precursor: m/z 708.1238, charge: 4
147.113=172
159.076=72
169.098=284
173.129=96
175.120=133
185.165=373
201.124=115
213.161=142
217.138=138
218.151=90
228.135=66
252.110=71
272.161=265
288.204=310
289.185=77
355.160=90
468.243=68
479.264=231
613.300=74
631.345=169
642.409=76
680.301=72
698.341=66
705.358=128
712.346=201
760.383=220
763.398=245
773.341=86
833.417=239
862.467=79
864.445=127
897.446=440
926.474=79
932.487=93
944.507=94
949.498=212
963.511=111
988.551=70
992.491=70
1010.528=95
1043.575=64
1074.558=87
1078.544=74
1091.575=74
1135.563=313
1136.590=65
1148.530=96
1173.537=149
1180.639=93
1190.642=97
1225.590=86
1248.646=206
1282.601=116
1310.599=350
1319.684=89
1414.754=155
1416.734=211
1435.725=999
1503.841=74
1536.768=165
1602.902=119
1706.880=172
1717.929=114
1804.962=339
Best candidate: MLNHNYIGTEHILLGLIHEGEGVAAK (confidence 99%)
PTMs: none
Theoretical neutral mass: 2828.4643 Da
Mass error: +0.6 ppm
Matched intensity: 33%
Source protein: ATP-dependent Clp protease ATP-binding subunit ClpC1 (clpC4, A0ABY3Z1N9)
Position in protein: 22-47
Organism: Streptomyces rimosus
Measured neutral mass: 2828.466 Da
Annotation: 147.113 [y1]; 218.151 [y2]; 289.185 [y3]; 631.345 [y7]; 760.383 [y8]; 897.446 [y9]; 1010.528 [y10]; 1180.639 [y12]; 862.467 [y24(3+)]; 773.341 [b6]; 1173.537 [b10]; 1310.599 [b11]; 712.346 [b12(2+)]; 1536.768 [b13]; 1706.880 [b15]; 201.124 [y2-NH3]; 272.161 [y3-NH3]; 1091.575 [b19-NH3(2+)]; 217.138 [a2]; 1282.601 [a11]; 228.135 [int(GVA)]

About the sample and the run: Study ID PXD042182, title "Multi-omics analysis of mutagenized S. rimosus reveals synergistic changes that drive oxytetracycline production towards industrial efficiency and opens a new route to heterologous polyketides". The biological source of the sample is Streptomyces rimosus subsp. rimosus. The sample: material: cells. Digestion was done with trypsin. Spectrometer: Q Exactive HF. Multiply charged fragments may be listed at their singly charged m/z, since the data were charge-deconvoluted.